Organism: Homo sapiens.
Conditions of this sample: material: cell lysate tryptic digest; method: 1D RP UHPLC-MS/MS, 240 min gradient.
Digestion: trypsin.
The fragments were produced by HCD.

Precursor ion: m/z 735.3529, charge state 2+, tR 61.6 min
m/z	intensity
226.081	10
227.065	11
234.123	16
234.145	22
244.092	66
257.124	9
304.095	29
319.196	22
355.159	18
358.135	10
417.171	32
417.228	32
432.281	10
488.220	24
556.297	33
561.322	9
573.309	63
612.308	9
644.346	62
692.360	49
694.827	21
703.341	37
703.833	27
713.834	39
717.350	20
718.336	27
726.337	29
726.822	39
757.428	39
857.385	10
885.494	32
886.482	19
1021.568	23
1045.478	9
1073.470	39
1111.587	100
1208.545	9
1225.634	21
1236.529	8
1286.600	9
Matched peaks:
573.31 y6
644.35 y7
757.43 y8
885.49 y9
1111.59 y11
556.30 y11 2+
1225.63 y12
244.09 b2
358.14 b3
226.08 b2-H2O
227.07 b2-NH3
355.16 int PEQ
First choice: DQNPEQLAGVGQGR picked at isotope +1
Conf.: 0.85
Alternatives: DQN(+0.98)PEQLAGVGQGR, 0.05
Modified residues: none
Chemical formula: C59H97N21O23
Theoretical neutral mass: 1467.7066 Da
Cleavages seen: 6 of 13
Taxon: Homo sapiens
Order taken from the database: D1-Q2, P4-E5, G9-R14